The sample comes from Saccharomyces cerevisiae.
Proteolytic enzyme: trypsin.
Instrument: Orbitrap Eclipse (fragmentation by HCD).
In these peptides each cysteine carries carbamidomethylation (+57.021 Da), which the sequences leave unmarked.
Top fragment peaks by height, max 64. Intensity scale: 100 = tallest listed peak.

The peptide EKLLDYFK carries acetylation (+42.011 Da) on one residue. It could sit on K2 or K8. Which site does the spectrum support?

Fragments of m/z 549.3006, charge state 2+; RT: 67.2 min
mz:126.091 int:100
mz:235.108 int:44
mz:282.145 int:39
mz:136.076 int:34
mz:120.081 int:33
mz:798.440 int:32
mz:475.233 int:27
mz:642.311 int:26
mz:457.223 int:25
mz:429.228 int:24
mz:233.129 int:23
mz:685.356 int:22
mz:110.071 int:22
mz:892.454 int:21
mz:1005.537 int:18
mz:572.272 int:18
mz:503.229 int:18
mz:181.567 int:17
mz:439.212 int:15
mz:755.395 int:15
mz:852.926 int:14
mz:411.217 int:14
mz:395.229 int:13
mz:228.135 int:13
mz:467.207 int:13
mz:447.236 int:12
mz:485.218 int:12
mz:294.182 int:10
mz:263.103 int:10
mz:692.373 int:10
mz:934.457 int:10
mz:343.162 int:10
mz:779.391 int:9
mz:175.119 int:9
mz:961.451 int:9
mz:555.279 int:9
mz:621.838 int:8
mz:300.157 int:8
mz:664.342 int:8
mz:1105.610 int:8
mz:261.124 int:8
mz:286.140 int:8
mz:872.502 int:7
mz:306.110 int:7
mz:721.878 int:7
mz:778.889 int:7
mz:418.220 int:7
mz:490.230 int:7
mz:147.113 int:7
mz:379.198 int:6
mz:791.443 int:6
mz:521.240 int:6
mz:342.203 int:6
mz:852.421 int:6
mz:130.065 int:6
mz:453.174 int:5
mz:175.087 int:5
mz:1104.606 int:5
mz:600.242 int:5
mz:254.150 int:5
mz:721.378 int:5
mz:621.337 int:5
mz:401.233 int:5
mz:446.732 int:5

A fit to y(4) at 572.272, y(5) at 685.356 and y(6) at 798.440 is obtained with K2 and not with K8. The modified site is K2, giving EK(+42.01)LLDYFK.

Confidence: 99%
Matched peaks:
* 147.113 = y(1)
* 294.182 = y(2)
* 572.272 = y(4)
* 685.356 = y(5)
* 798.440 = y(6)
* 300.157 = b(2)
* 282.145 = b(2)-H2O
* 395.229 = b(3)-H2O
* 934.457 = b(7)-NH3
* 342.203 = internal LLD
* 120.081 = immonium F
* 126.091 = immonium K(ac)-NH3
* 136.076 = immonium Y